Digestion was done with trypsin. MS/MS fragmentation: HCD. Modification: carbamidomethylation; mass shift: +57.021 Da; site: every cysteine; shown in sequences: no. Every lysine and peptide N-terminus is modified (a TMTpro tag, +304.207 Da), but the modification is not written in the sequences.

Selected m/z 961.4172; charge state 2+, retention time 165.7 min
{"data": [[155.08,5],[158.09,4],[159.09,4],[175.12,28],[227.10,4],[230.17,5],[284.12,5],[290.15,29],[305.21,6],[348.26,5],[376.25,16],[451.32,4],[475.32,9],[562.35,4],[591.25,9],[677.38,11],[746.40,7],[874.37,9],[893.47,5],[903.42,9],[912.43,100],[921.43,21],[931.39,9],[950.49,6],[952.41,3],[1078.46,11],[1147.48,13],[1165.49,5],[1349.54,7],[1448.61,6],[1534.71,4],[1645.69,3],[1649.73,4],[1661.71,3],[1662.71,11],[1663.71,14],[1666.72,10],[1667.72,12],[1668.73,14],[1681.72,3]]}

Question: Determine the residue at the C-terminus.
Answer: The residue is arginine (R).

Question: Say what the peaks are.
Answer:
175.12: y1 +R
290.15: y2 +D
591.25: y4 +WD
874.37: y7 +PGE
931.39: y8 +G
1078.46: y9 +F
376.25: b1 +A
475.32: b2 +V
562.35: b3 +S
677.38: b4 +D
158.09: y1-NH3
1147.48: y10-H3PO4
1349.54: y12-H3PO4
1448.61: y13-H3PO4
746.40: b5-H3PO4
893.47: b6-H3PO4
950.49: b7-H3PO4
1534.71: b12-H3PO4
1649.73: b13-H3PO4
348.26: a1
912.43: p-H3PO4++
952.41: p-H2O++
155.08: internal-GP
284.12: internal-PGE
159.09: imm. W
305.21: tag ion

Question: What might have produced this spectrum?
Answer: AVSDS(ph)FGPGEWDDR
Confidence: near certain

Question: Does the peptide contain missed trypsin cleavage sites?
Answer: None were missed.

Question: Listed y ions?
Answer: y1, y2, y4, y7, y8 and y9.

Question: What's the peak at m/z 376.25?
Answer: m/z 376.25 is labelled b1, which refers to the first residue (A), charge 1+.